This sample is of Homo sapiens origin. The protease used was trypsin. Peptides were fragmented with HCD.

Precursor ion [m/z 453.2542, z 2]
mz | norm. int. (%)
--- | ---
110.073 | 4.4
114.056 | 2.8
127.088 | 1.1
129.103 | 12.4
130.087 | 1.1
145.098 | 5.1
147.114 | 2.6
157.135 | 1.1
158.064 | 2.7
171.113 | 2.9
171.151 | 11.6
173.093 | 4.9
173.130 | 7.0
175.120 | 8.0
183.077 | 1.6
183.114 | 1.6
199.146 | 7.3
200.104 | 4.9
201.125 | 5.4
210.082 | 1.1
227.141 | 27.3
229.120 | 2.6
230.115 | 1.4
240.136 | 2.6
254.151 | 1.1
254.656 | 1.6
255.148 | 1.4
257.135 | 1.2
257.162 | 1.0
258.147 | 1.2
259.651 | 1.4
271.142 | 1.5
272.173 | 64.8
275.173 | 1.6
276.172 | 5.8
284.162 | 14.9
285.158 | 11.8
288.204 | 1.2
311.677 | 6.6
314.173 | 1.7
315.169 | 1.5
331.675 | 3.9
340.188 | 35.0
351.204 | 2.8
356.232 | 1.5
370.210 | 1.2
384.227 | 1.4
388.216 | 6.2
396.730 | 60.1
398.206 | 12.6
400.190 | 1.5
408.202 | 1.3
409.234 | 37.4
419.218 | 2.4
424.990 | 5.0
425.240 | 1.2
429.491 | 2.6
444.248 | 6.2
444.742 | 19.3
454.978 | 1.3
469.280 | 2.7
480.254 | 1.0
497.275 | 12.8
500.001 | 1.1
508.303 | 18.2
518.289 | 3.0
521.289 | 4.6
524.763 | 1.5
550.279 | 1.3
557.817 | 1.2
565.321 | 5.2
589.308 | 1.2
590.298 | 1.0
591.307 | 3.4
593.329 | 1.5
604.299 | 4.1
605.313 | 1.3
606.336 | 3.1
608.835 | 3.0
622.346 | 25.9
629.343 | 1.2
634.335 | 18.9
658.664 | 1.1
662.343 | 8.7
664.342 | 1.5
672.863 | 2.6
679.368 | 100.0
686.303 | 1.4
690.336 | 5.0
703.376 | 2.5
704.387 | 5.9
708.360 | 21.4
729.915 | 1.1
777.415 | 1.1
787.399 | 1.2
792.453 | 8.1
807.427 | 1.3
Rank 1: [Acetyl]-AIGNVHPR (prob. 0.99)
Modified residues: acetylation on the N-terminus
Precursor error: +6.6 ppm
Intensity explained: 74%
Backbone bonds with an ion: 7 of 7
Organism: Homo sapiens
Neutral mass: 904.494 Da
What each peak is: {"110.07": "imm H", "114.06": "b1", "171.11": "internal IG", "175.12": "y1", "199.15": "a2", "227.14": "b2", "254.66": "y4++", "255.15": "y2-NH3", "271.14": "internal GNV", "272.17": "y2", "284.16": "b3", "285.16": "internal IGN", "311.68": "y5++", "331.68": "y6-NH3++", "340.19": "y6++", "370.21": "a4", "384.23": "internal IGNV", "388.22": "y7-NH3++", "396.73": "y7++", "398.21": "b4", "408.20": "internal GNVH", "409.23": "y3", "444.25": "prec-H2O++", "444.74": "prec-NH3++", "469.28": "a5", "497.28": "b5", "508.30": "y4", "606.34": "a6", "622.35": "y5", "634.34": "b6", "662.34": "y6-NH3", "679.37": "y6", "792.45": "y7"}